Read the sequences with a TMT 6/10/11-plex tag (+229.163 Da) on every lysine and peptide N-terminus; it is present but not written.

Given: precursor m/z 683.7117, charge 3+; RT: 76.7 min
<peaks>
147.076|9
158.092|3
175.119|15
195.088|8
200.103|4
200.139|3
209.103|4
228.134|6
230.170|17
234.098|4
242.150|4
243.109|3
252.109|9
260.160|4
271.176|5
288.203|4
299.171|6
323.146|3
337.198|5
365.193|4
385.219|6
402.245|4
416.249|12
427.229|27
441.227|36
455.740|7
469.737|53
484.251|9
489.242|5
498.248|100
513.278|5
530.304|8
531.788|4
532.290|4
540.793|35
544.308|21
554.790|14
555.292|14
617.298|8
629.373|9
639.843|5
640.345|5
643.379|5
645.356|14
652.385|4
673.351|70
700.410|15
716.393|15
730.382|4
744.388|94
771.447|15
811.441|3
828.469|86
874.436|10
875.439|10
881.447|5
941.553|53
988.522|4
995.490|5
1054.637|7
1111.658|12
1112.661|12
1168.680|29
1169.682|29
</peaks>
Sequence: WQEAHGGIIGAAVQNLR (99%)
Modifications: only the fixed ones; Precursor error: +0.7 ppm; Matched intensity: 85%; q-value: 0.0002; Source protein: PH-sensitive chloride channel 1, isoform N (pHCl-1, M9PI70); Location: 743-759; Neutral mass: 2048.113 Da; Stretches of unproven order: none
Fragment annotation: y1-NH3 158.092, y1 175.119, HG internal 195.088, GAA internal 200.103, VQ-CO internal 200.139, AH internal 209.103, VQ internal 228.134, cleaved tag 230.170, IGA internal 242.150, QN internal 243.109, HGG internal 252.109, y2-NH3 271.176, y2 288.203, AVQ internal 299.171, AHGG internal 323.146, HGGI internal 365.193, y3-NH3 385.219, y3 402.245, b1 416.249, b5^2 441.227, b6^2 469.737, b7-H2O^2 489.242, b7^2 498.248, y4-NH3 513.278, y4 530.304, b2 544.308, b8^2 554.790, b8^2+i 555.292, y5 629.373, b10^2 639.843, b10^2+i 640.345, a3 645.356, b3 673.351, y6 700.410, a4 716.393, b4 744.388, y7 771.447, y8-NH3 811.441, y8 828.469, b5 881.447, y9 941.553, b7 995.490, y10 1054.637, y11 1111.658, y11+i 1112.661, y12 1168.680, y12+i 1169.682

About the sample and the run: The material is from Drosophila melanogaster. Recorded for this sample: run type: fraction series; strain: w1118; material: thorax (skeletal muscle), male; mixed conditions: age 1 week and 8 weeks; fraction: 1. Proteins were cut into peptides with trypsin. Instrument = Orbitrap Fusion; fragmentation = HCD.